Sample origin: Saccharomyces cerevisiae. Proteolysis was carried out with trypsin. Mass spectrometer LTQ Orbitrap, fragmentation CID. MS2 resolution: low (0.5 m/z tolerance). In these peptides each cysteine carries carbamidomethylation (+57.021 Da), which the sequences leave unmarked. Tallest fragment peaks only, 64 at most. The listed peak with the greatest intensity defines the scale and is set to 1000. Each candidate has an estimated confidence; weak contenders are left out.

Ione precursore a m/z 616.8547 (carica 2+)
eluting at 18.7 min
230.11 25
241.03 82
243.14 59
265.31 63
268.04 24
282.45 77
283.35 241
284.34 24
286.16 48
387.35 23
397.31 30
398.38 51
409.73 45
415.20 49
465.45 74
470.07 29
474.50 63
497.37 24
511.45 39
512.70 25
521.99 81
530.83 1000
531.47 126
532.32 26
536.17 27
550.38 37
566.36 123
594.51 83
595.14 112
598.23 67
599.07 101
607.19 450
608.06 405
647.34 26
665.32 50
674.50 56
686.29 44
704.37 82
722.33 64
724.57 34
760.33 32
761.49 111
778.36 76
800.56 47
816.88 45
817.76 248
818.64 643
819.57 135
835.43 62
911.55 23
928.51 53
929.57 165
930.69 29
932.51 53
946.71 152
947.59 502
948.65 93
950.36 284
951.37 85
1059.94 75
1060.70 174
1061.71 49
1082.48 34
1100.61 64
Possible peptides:
* TALEFAKSLPR (0.99)
Explained intensity: 46%
Backbone bonds with an ion: 5 of 10
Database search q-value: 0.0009
Source protein: Inosine-5'-monophosphate dehydrogenase 3 (IMD3, P50095)
Residues: 9-19
Observed mass: 1231.695 Da
Matched peaks: 286.16 [b3], 387.35 [a4], 397.31 [b4-H2O], 415.20 [b4], 474.50 [y8^2], 521.99 [y9-H2O^2], 530.83 [y9^2], 566.36 [y10^2], 761.49 [b7], 800.56 [y7-H2O], 818.64 [y7], 819.57 [y7+i], 929.57 [y8-H2O], 947.59 [y8], 948.65 [y8+i], 1060.70 [y9], 1061.71 [y9+i]